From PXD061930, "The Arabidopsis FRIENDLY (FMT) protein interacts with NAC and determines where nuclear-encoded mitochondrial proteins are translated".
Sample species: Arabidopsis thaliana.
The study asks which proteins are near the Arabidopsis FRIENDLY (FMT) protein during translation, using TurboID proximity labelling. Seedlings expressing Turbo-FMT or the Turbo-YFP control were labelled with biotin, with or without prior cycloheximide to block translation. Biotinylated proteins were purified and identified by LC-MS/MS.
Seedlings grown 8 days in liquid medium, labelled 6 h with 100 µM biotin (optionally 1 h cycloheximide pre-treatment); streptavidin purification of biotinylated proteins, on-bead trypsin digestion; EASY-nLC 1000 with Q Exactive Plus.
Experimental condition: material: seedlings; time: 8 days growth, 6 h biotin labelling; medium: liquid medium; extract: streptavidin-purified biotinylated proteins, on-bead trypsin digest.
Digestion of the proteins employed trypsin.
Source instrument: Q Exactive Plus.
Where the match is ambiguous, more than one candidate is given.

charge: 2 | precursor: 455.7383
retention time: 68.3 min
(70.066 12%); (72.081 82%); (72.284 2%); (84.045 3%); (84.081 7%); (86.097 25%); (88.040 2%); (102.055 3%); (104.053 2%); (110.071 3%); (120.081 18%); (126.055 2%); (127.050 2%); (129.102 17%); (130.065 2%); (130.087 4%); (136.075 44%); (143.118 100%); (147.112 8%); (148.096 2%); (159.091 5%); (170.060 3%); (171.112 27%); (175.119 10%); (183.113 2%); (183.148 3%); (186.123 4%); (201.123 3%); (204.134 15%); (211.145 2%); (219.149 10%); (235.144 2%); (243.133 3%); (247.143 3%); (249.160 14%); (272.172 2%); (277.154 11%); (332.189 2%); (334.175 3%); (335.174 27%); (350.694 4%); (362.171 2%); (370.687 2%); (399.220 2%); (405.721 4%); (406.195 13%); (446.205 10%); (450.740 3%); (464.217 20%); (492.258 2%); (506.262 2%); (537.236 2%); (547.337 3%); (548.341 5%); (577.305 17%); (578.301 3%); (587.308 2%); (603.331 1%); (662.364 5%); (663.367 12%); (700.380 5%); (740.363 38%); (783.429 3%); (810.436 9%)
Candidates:
* AVYLEMGK, high, 99%
Mods: none
Elemental formula: C41H67N9O12S
Error: -1.0 ppm
Bond coverage: 6 of 7
Precursor neutral mass: 909.462 Da
Specificity: one end was not made by the enzyme
Order taken from the database: A1-V2
Annotation:
(70.066 12%) [?]; (72.081 82%) [V immonium]; (72.284 2%) [?]; (84.045 3%) [E-H2O immonium]; (84.081 7%) [K-NH3 immonium]; (86.097 25%) [L/I immonium]; (88.040 2%) [?]; (102.055 3%) [E immonium]; (104.053 2%) [M immonium]; (110.071 3%) [?]; (120.081 18%) [?]; (126.055 2%) [?]; (127.050 2%) [?]; (129.102 17%) [y1-H2O]; (130.065 2%) [?]; (130.087 4%) [y1-NH3]; (136.075 44%) [Y immonium]; (143.118 100%) [a2]; (147.112 8%) [y1]; (148.096 2%) [?]; (159.091 5%) [?]; (170.060 3%) [?]; (171.112 27%) [b2]; (175.119 10%) [?]; (183.113 2%) [?]; (183.148 3%) [?]; (186.123 4%) [y2-H2O]; (201.123 3%) [?]; (204.134 15%) [y2]; (211.145 2%) [?]; (219.149 10%) [?]; (235.144 2%) [?]; (243.133 3%) [int(LE)]; (247.143 3%) [?]; (249.160 14%) [int(YL-CO)]; (272.172 2%) [?]; (277.154 11%) [int(YL)]; (332.189 2%) [?]; (334.175 3%) [b3]; (335.174 27%) [y3]; (350.694 4%) [?]; (362.171 2%) [y6-NH3++]; (370.687 2%) [y6++]; (399.220 2%) [?]; (405.721 4%) [?]; (406.195 13%) [int(YLE)]; (446.205 10%) [y4-H2O]; (450.740 3%) [?]; (464.217 20%) [y4]; (492.258 2%) [?]; (506.262 2%) [?]; (537.236 2%) [int(YLEM)]; (547.337 3%) [?]; (548.341 5%) [?]; (577.305 17%) [y5]; (578.301 3%) [?]; (587.308 2%) [?]; (603.331 1%) [?]; (662.364 5%) [?]; (663.367 12%) [?]; (700.380 5%) [?]; (740.363 38%) [y6]; (783.429 3%) [?]; (810.436 9%) [?]